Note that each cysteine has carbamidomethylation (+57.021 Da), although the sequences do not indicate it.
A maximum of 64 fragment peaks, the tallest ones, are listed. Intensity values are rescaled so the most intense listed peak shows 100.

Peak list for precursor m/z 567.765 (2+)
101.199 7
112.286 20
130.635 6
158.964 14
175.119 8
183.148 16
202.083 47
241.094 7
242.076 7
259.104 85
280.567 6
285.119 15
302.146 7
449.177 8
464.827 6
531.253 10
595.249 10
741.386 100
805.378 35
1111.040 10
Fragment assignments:
- y(1), 175.119
- y(5), 595.249
- y(7), 805.378
- b(2), 202.083
- b(3), 259.104
- y(5)-CH4SO, 531.253
- y(7)-CH4SO, 741.386
- b(3)-H2O, 241.094
- b(3)-NH3, 242.076
Sequence: SNGAPLSEGM[Oxidation]R (prob. 99%)
Theoretical neutral mass: 1133.5135 Da; Neutral mass: 1133.515 Da; Residues whose order the peaks leave open: S1-N2, P5-L6, S7-M10

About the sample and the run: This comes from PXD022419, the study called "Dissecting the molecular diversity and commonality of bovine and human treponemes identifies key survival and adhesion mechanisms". Sample conditions: organism: Treponema pedis; material: cell pellet. Proteins were digested with trypsin. Spectra were acquired on Q Exactive.